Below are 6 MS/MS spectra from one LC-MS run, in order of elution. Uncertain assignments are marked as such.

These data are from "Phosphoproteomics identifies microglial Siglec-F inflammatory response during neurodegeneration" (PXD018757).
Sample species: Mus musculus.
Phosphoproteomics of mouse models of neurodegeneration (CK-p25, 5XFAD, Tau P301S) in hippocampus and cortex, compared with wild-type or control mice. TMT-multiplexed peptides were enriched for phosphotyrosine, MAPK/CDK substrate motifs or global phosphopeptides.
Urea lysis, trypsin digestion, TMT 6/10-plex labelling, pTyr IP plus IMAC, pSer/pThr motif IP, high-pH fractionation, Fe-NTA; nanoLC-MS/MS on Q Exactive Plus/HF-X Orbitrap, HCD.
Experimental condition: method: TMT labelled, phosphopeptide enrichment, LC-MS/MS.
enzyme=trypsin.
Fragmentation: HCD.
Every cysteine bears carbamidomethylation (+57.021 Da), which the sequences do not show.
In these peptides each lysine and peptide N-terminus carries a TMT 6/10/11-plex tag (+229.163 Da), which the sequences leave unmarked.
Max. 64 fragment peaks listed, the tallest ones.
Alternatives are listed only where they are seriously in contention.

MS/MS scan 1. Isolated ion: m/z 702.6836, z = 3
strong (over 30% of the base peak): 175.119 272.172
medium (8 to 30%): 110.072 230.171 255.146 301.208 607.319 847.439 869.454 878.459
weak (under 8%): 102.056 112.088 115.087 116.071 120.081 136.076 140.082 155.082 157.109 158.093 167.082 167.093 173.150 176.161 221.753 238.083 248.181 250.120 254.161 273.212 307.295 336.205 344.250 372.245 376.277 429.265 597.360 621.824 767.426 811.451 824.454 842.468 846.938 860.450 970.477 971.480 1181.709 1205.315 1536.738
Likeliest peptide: AAGPATS[Phospho]PPRAQAFSDPR, probability 0.40; else AAGPATSPPRAQAFS[Phospho]DPR, probability 0.35; else AAGPAT[Phospho]SPPRAQAFSDPR, probability 0.15
Fragment matches under the best match: 175.119 (y1), 272.172 (y2), 301.208 (b1), 372.245 (b2), 429.265 (b3), 597.360 (b5), 157.109 (y1-18), 158.093 (y1-17), 254.161 (y2-18), 255.146 (y2-17), 767.426 (b7-98), 273.212 (a1), 344.250 (a2), 155.082 (GP internal), 112.088 (imm. R-17), 120.081 (imm. F), 230.171 (whole tag)

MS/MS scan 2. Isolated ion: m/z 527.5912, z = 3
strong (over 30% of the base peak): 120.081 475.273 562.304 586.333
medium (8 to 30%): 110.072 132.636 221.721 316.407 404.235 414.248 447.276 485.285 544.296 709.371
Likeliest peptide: SSASFSTTAVS[Phospho]AR, probability 0.98
Fragment matches: 404.235 (b2), 475.273 (b3), 562.304 (b4), 709.371 (b5), 414.248 (y4-98), 485.285 (y5-98), 586.333 (y6-98), 544.296 (b4-18), 447.276 (a3), 120.081 (imm. F)

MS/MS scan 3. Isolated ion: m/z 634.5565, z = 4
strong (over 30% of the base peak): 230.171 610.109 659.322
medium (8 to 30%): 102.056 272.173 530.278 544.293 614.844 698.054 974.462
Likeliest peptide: GAGDEVSELPAPARS[Phospho]PPRS[Phospho]PR, probability 0.60; else other, probability 0.40
Fragment matches: 272.173 (y2), 530.278 (b4), 659.322 (b5), 974.462 (b8), 102.056 (imm. E), 230.171 (whole tag)

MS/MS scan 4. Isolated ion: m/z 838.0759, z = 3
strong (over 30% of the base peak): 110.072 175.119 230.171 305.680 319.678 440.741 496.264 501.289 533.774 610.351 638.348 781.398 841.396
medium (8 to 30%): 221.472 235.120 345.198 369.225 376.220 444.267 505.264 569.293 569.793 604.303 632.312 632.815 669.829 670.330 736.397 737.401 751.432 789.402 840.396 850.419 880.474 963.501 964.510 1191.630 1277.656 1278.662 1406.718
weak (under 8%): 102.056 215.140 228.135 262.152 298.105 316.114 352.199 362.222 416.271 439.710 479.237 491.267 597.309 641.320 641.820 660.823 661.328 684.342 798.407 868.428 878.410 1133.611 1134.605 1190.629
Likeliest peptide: DVGHLEEGASGGLLS[Phospho]PSTPHSR, probability 0.99
Fragment matches: 175.119 (y1), 262.152 (y2), 496.264 (y4), 597.309 (y5), 684.342 (y6), 781.398 (y7), 345.198 (b1), 444.267 (b2), 501.289 (b3), 638.348 (b4), 319.678 (b4^2), 751.432 (b5), 376.220 (b5^2), 880.474 (b6), 440.741 (b6^2), 505.264 (b7^2), 533.774 (b8^2), 569.293 (b9^2), 641.320 (b11^2), 669.829 (b12^2), 479.237 (y4-17), 850.419 (y8-98), 963.501 (y9-98), 1133.611 (y11-98), 1190.629 (y12-98), 1277.656 (y13-98), 632.312 (b11-18^2), 660.823 (b12-18^2), 416.271 (a2), 610.351 (a4), 228.135 (GGL internal), 235.120 (PH internal), 298.105 (EEG-18 internal), 316.114 (EEG internal), 102.056 (imm. E), 110.072 (imm. H), 230.171 (whole tag), 569.793 (b9^2 13C), 632.815 (b11-18^2 13C), 641.820 (b11^2 13C), 661.328 (b12-18^2 13C), 670.330 (b12^2 13C), 964.510 (y9-98 13C), 1134.605 (y11-98 13C), 1278.662 (y13-98 13C)

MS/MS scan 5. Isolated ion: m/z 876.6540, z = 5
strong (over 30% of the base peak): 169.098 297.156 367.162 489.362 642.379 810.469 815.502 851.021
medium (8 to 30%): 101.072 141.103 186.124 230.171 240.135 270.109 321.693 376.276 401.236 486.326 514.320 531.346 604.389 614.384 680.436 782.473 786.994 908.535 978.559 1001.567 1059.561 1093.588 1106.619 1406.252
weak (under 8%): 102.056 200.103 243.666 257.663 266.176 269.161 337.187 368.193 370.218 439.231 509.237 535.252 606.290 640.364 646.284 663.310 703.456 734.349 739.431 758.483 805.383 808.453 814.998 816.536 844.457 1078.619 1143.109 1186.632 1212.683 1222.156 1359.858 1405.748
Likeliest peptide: GNLQPAPAQPPGDPAAQAS[Phospho]VSNGEDAGGGVGKELVDLK, probability 0.55; else GNLQPAPAQPPGDPAAQASVS[Phospho]NGEDAGGGVGKELVDLK, probability 0.45
Fragment matches under the best match: 376.276 (y1), 489.362 (y2), 604.389 (y3), 703.456 (y4), 816.536 (y5), 1359.858 (y8), 680.436 (y8^2), 758.483 (y10^2), 786.994 (y11^2), 815.502 (y12^2), 851.021 (y13^2), 908.535 (y14^2), 1001.567 (y16^2), 401.236 (b2), 514.320 (b3), 642.379 (b4), 739.431 (b5), 810.469 (b6), 978.559 (b8), 1106.619 (b9), 1093.588 (y18-17^2), 486.326 (a3), 614.384 (a4), 782.473 (a6), 1078.619 (a9), 141.103 (PA-28 internal), 169.098 (PA internal), 200.103 (AQ internal), 240.135 (APA internal), 270.109 (PGD internal), 297.156 (QPA internal), 337.187 (PAPA internal), 367.162 (PPGD internal), 368.193 (APAQ internal), 439.231 (PAAQA internal), 509.237 (PGDPAA internal), 535.252 (PPGDPA internal), 101.072 (imm. Q), 102.056 (imm. E), 230.171 (whole tag)

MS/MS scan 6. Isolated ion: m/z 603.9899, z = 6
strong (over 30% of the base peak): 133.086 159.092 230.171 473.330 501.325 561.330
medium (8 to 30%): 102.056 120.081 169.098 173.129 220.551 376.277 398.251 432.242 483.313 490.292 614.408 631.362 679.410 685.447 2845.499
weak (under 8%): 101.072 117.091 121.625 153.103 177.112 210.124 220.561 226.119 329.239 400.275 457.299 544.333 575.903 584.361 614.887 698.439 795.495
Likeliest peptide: VATLAEGKEWSLESSPAQNWT[Phospho]PPQPK, probability 0.40; else VATLAEGKEWSLESS[Phospho]PAQNWTPPQPK, probability 0.30; else VATLAEGKEWS[Phospho]LESSPAQNWTPPQPK, probability 0.10; else VATLAEGKEWSLES[Phospho]SPAQNWTPPQPK, probability 0.10
Fragment matches under the best match: 376.277 (y1), 473.330 (y2), 698.439 (y4), 795.495 (y5), 398.251 (y5^2), 329.239 (b1), 400.275 (b2), 501.325 (b3), 614.408 (b4), 685.447 (b5), 614.887 (b8^2), 679.410 (b9^2), 584.361 (y3-17), 483.313 (b3-18), 169.098 (PA internal), 226.119 (PQ internal), 544.333 (EGK internal), 101.072 (imm. Q), 102.056 (imm. E), 159.092 (imm. W), 230.171 (whole tag)